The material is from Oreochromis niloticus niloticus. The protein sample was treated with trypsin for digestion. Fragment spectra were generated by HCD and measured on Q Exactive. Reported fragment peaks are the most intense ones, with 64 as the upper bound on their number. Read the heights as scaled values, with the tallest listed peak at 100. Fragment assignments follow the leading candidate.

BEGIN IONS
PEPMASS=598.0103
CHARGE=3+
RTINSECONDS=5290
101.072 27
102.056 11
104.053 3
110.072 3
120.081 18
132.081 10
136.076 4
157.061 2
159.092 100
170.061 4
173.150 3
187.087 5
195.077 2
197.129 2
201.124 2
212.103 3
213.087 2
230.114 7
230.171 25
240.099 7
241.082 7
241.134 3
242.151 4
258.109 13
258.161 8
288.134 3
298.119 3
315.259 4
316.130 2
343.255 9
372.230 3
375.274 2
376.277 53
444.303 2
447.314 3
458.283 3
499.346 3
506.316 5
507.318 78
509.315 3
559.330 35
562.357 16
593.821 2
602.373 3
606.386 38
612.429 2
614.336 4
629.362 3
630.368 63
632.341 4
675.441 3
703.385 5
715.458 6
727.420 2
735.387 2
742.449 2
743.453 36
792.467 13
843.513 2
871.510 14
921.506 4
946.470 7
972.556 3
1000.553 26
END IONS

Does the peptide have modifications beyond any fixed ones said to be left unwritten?
Yes. Mods: a TMT 6/10/11-plex tag on the N-terminus and a TMT 6/10/11-plex tag on K11.

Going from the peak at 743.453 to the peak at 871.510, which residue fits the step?
For a gap of 128.057, the match is glutamine (Q), with residue mass 128.059.

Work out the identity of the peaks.
376.277 (y1 +K(+229.16)) | 507.318 (y2 +M) | 606.386 (y3 +V) | 792.467 (y4 +W) | 921.506 (y5 +E) | 343.255 (b1 +(+229.16)-I) | 444.303 (b2 +T) | 559.330 (b3 +D) | 630.368 (b4 +A) | 743.453 (b5 +I) | 871.510 (b6 +Q) | 1000.553 (b7 +E) | 315.259 (a1) | 602.373 (a4) | 715.458 (a5) | 843.513 (a6) | 972.556 (a7) | 230.114 (int QE-CO) | 240.099 (int QE-H2O) | 242.151 (int IQ) | 258.109 (int QE) | 288.134 (int EW-CO) | 298.119 (int EW-H2O) | 316.130 (int EW) | 101.072 (imm. Q) | 102.056 (imm. E) | 104.053 (imm. M) | 159.092 (imm. W) | 230.171 (tag ion)

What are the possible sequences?
(+229.16)-ITDAIQEWVMK(+229.16), probability 99%

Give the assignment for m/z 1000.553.
m/z 1000.553 is identified as b7, representing the first 7 residues (ITDAIQE), charge 1+.

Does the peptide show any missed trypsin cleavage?
None present.

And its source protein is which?
CTP synthase (CTPS1, A0A669BVP0), residues 118 to 128.

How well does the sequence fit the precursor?
The calculated m/z equals 598.0075; accordingly, the error equals +4.7 ppm.